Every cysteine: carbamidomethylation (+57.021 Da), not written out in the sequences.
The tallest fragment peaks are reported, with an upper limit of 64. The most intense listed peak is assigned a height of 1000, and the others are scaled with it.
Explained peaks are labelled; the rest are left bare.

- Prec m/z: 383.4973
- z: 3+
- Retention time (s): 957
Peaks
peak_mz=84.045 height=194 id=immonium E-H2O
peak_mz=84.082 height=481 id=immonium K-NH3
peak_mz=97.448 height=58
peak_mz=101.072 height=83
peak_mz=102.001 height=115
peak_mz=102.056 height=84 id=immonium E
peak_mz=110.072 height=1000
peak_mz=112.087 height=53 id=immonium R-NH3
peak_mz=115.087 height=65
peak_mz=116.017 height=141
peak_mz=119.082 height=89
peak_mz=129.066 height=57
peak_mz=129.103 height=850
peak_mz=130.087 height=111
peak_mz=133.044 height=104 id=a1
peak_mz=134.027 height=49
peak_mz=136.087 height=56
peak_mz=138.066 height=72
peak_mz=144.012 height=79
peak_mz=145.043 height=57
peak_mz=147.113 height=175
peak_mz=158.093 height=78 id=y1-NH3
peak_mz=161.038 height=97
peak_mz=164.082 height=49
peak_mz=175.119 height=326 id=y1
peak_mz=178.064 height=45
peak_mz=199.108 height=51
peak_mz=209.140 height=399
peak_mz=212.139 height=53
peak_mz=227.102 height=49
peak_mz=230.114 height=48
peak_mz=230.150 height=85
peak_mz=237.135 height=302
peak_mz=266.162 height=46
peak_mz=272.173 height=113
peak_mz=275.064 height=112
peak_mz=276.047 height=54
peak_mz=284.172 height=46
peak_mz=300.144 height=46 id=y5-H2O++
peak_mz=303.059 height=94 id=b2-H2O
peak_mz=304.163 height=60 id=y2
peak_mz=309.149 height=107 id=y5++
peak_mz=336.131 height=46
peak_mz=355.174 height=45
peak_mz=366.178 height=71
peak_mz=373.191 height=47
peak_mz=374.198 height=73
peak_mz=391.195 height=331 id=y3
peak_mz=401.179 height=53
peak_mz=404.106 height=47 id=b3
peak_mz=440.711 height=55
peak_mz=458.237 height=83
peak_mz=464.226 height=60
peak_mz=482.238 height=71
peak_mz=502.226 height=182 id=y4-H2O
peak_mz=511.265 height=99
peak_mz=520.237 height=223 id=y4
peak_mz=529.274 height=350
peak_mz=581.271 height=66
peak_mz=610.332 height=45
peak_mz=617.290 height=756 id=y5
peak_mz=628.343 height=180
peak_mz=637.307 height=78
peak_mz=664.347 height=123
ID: CCT(-18.01)KPESER
Confidence: fairly high, 85%
Elemental formula: C44H73N15O17S2 | Monoisotopic mass: 1147.4750 Da | Matched intensity: 34% | Protein match: Albumin (ALB, P02769) | Residues: 460-468

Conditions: Source organism: Mus musculus. Sample details: material: whole brain lysate immunoprecipitate; treatment: anti-Gαo IP, GTPγS; dose: 100 µM nucleotide; extract: gel plug in-gel tryptic digest. Protein digestion was performed with trypsin. The instrument in this experiment was Q Exactive Plus; ions were fragmented by HCD.